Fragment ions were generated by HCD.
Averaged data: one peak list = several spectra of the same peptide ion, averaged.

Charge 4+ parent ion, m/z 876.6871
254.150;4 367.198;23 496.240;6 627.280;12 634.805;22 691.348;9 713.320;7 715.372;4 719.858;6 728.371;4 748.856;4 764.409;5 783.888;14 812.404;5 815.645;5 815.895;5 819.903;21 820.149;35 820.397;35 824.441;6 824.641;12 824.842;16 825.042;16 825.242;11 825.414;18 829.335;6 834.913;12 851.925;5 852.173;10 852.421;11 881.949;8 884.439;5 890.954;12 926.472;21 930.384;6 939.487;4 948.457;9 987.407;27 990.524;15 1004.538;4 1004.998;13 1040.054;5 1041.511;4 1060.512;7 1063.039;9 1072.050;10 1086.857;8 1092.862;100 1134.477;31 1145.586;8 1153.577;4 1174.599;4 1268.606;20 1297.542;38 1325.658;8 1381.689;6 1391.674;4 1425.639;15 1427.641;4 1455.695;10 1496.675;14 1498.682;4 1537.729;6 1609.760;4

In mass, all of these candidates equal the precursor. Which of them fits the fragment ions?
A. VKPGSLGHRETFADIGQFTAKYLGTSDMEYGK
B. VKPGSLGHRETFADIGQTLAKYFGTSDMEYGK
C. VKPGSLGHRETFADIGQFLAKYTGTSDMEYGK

Best fit: B

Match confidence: very high, 99%
Peak annotations: y3 367.198, y4 496.240, y5 627.280, y12²⁺ 713.320, y30⁴⁺ 819.903, y30⁴⁺ M+1 820.149, y30⁴⁺ M+2 820.397, b16-H2O²⁺ 824.441, y7 829.335, y31⁴⁺ 851.925, y31⁴⁺ M+1 852.173, y31⁴⁺ M+2 852.421, y8 930.384, b18-NH3²⁺ 939.487, y17²⁺ 948.457, y9 987.407, b19²⁺ 1004.538, y18²⁺ 1004.998, b20²⁺ 1040.054, y28³⁺ 1041.511, y29³⁺ 1060.512, y30³⁺ 1092.862, y10 1134.477, y11 1297.542, y12 1425.639, y13 1496.675, y14 1609.760